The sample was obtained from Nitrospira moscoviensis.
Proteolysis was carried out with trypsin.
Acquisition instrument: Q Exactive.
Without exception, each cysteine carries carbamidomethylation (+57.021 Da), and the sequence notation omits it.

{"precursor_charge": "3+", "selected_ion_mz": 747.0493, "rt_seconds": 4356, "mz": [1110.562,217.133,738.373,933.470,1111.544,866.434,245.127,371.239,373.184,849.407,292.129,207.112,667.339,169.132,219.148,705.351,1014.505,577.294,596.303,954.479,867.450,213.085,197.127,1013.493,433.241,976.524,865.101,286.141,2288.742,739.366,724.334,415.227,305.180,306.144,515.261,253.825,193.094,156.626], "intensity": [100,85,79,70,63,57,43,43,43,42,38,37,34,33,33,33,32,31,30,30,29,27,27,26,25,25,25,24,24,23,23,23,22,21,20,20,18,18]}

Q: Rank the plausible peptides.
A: GDKLYQIDPVPFQAAYQSAK
Posterior probability: 0.99

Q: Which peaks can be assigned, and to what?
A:
ion	m/z
y10	1110.562
internal PF-CO	217.133
y7	738.373
b8	933.470
y8	866.434
internal PF	245.127
internal PFQ	373.184
y8-NH3	849.407
internal YQ	292.129
y6	667.339
internal PV-CO	169.132
b6	705.351
y9 M+1	1014.505
b5	577.294
y5	596.303
internal DP	213.085
internal PV	197.127
y9	1013.493
y4	433.241
y4-H2O	415.227
y3	305.180
internal AAY	306.144
internal PFQAA	515.261

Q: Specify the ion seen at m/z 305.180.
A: For m/z 305.180, the assignment is y3: the last 3 residues (SAK), charge 1+.